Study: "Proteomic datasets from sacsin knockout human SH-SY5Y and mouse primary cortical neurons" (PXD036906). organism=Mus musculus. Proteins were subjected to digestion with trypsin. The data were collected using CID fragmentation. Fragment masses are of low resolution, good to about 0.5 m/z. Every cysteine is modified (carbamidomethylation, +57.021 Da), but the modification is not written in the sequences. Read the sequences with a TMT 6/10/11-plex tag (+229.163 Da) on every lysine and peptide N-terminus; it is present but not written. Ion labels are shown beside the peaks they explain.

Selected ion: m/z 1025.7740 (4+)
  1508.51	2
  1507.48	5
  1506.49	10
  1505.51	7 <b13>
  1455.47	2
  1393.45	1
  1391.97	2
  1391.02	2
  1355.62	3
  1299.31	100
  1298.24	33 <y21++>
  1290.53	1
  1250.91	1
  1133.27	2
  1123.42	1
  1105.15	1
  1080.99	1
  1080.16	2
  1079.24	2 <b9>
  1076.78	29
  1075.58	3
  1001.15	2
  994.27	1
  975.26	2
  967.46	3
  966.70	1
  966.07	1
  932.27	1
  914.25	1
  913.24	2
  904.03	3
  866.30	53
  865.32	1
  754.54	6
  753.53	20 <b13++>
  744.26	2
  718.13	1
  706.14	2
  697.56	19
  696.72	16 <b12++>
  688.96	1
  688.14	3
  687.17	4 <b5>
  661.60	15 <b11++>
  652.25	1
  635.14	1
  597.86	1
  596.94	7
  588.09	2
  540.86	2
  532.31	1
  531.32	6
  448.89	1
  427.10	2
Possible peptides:
  GTEAVGSTFLEAIPM[Oxidation]SLPPDVEFNRPFLCILYDR	60%
  another sequence or form	40%
Measured neutral mass: 4099.067 Da